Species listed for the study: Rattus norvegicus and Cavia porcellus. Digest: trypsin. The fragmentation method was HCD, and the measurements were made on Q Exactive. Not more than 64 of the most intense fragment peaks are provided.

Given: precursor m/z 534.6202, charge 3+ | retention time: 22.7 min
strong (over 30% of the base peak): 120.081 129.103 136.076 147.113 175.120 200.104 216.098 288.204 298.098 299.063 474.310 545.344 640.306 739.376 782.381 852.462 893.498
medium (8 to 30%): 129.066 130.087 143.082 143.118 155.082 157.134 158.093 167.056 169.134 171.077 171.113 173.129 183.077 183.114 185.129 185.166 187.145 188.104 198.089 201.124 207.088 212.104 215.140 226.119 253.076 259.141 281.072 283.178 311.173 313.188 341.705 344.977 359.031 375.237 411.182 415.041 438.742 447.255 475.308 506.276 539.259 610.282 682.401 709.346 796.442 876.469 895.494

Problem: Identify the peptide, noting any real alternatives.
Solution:
1. C[+57.0215]HLAQVPNHAVVTR (prob. 0.99)

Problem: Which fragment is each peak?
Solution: y1-NH3 158.093, y1 175.120, y2-NH3 259.141, b2 298.098, internal VPN 311.173, internal LAQ 313.188, y6 2+ 341.705, y3 375.237, b3 411.182, y8-NH3 2+ 438.742, y8 2+ 447.255, y4 474.310, y5 545.344, b5 610.282, y6 682.401, b6 709.346, y7 796.442, y8-NH3 876.469, y8 893.498
Probably co-isolated: NTIVTSYNR/2 at m/z 534.28, with b2 216.098, y4 539.259, y5 640.306, y6 739.376, y7 852.462